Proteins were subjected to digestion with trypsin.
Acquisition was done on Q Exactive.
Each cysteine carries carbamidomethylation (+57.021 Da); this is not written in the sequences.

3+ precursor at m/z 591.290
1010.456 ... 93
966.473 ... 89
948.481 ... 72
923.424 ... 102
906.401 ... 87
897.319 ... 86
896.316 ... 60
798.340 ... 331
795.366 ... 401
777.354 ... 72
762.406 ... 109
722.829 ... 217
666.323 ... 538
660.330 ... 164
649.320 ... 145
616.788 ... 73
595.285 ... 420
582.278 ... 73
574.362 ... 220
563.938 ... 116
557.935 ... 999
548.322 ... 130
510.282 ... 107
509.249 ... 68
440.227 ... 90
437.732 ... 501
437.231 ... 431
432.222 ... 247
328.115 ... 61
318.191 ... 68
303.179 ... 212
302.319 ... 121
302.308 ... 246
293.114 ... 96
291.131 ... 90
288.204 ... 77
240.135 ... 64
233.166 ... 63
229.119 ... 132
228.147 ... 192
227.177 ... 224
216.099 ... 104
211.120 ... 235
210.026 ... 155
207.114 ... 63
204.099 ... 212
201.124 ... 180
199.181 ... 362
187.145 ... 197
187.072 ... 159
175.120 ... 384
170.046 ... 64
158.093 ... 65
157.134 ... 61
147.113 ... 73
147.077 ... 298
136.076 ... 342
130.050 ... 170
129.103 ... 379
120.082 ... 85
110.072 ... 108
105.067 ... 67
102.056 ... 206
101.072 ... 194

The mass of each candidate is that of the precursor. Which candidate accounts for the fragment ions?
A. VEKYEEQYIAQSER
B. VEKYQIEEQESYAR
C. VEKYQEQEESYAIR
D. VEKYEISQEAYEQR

VEKYEISQEAYEQR, labeled D. Matched b and y ions by option: 3 for A, 2 for B, 3 for C and 11 for D.

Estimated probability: 99%
What each peak is: 666.323 is y5; 595.285 is y4; 795.366 is y6; 175.120 is y1; 136.076 is Y immonium; 432.222 is y3; 303.179 is y2; 102.056 is E immonium; 101.072 is Q immonium; 201.124 is a2; 649.320 is b5; 229.119 is b2; 762.406 is b6; 923.424 is y7; 1010.456 is y8; 906.401 is y7-NH3; 777.354 is y6-H2O; 158.093 is y1-NH3